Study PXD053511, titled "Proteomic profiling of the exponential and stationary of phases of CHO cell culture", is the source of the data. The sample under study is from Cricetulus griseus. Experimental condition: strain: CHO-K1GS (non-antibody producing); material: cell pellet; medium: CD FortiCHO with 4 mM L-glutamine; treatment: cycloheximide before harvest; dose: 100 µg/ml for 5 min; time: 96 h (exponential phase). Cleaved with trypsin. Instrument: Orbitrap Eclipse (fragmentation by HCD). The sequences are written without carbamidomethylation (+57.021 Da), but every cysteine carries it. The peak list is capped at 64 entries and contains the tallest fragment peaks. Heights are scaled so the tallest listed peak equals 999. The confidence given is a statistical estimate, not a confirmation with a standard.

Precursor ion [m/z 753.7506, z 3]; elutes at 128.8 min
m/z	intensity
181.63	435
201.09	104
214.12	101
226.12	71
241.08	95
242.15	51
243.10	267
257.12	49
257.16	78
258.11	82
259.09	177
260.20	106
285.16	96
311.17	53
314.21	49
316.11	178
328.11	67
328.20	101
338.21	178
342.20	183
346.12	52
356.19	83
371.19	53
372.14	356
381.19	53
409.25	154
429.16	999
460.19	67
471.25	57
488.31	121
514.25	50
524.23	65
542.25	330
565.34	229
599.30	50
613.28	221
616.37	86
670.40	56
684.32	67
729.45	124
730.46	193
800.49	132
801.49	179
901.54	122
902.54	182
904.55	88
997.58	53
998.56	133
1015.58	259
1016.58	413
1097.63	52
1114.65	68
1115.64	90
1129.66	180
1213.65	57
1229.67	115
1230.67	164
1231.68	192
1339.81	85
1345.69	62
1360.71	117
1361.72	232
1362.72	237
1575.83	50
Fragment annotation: {"904.55": "y8", "1129.66": "y10 +PQ", "565.34": "y10 2+", "1339.81": "y12 +PL", "670.40": "y12 2+", "342.20": "b3 +(+27.99)-SLI", "471.25": "b4 +E", "599.30": "b5 +Q", "1015.58": "y9-NH3", "314.21": "a3"}
Peptide call: (+27.99)-SLIEQYSAPLPQAIFLELAK
Est. probability: 35%
Close rivals: S(+27.99)LIEQYSAPLPQAIFLELAK, 5%
The doubt is over which residue is modified.
Neutral mass: 2258.230 Da